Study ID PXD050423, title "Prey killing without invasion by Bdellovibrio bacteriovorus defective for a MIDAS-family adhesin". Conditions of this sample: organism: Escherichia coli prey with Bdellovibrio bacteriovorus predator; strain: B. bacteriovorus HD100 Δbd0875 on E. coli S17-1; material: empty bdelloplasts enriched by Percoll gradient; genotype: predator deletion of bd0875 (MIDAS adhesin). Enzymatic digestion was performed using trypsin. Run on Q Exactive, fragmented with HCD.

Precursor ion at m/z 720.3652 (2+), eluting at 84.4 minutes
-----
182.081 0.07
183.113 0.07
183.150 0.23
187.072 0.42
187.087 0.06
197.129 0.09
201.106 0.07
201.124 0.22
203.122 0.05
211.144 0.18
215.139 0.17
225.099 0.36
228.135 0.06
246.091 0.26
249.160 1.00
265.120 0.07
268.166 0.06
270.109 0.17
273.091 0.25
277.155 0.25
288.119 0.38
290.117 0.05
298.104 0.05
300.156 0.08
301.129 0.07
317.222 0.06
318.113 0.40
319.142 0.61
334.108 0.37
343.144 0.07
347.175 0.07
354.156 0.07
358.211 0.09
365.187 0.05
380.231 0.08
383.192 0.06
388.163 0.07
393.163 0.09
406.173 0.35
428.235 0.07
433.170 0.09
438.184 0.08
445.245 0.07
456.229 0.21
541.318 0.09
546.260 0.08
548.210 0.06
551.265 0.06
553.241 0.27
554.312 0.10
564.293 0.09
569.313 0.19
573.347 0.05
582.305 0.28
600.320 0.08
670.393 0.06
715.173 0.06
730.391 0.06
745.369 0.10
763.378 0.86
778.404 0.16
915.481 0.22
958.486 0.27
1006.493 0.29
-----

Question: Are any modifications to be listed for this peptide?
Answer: No.

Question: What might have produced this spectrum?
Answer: LYTGEIPLFSHY
Probability correct: 99%

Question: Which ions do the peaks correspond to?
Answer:
  182.081 y1
  319.142 y2
  406.173 y3
  553.241 y4
  763.378 y6
  277.155 b2
  301.129 y2-H2O
  388.163 y3-H2O
  745.369 y6-H2O
  546.260 b5-H2O
  249.160 a2
  270.109 int. TGE-H2O
  288.119 int. TGE
  300.156 int. GEI
  358.211 int. PLF
  445.245 int. PLFS
  582.305 int. PLFSH

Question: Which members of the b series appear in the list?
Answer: b2.